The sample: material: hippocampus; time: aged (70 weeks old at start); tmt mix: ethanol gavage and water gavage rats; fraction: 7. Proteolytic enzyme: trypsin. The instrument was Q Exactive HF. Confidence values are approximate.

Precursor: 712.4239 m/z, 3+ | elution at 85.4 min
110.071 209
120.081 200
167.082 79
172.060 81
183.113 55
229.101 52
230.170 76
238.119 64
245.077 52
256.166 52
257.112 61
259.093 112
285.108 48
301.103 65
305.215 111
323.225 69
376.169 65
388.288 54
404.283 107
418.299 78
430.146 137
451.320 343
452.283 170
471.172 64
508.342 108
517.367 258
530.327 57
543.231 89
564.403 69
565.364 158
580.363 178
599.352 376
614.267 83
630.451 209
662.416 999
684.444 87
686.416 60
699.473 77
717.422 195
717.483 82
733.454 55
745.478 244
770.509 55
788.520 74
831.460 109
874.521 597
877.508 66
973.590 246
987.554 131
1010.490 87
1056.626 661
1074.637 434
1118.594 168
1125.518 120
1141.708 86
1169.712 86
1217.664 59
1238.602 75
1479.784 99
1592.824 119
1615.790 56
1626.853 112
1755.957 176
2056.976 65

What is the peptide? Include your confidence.
[TMTpro]-LVLDEVTLAGSAPGGK[TMTpro]
Confidence: high
Alternatives: none close

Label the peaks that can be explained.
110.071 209 unassigned
120.081 200 unassigned
167.082 79 unassigned
172.060 81 unassigned
183.113 55 unassigned
229.101 52 unassigned
230.170 76 unassigned
238.119 64 unassigned
245.077 52 internal DE
256.166 52 unassigned
257.112 61 unassigned
259.093 112 unassigned
285.108 48 unassigned
301.103 65 unassigned
305.215 111 whole tag
323.225 69 unassigned
376.169 65 unassigned
388.288 54 unassigned
404.283 107 unassigned
418.299 78 b(1)
430.146 137 unassigned
451.320 343 y(1)
452.283 170 unassigned
471.172 64 unassigned
508.342 108 y(2)
517.367 258 b(2)
530.327 57 unassigned
543.231 89 unassigned
564.403 69 unassigned
565.364 158 y(3)
580.363 178 unassigned
599.352 376 unassigned
614.267 83 unassigned
630.451 209 b(3)
662.416 999 y(4)
684.444 87 unassigned
686.416 60 unassigned
699.473 77 unassigned
717.422 195 unassigned
717.483 82 a(4)
733.454 55 y(5)
745.478 244 b(4)
770.509 55 unassigned
788.520 74 unassigned
831.460 109 unassigned
874.521 597 b(5)
877.508 66 y(7)
973.590 246 b(6)
987.554 131 unassigned
1010.490 87 unassigned
1056.626 661 b(7)-18
1074.637 434 b(7)
1118.594 168 unassigned
1125.518 120 unassigned
1141.708 86 unassigned
1169.712 86 b(8)-18
1217.664 59 unassigned
1238.602 75 unassigned
1479.784 99 unassigned
1592.824 119 unassigned
1615.790 56 unassigned
1626.853 112 unassigned
1755.957 176 unassigned
2056.976 65 unassigned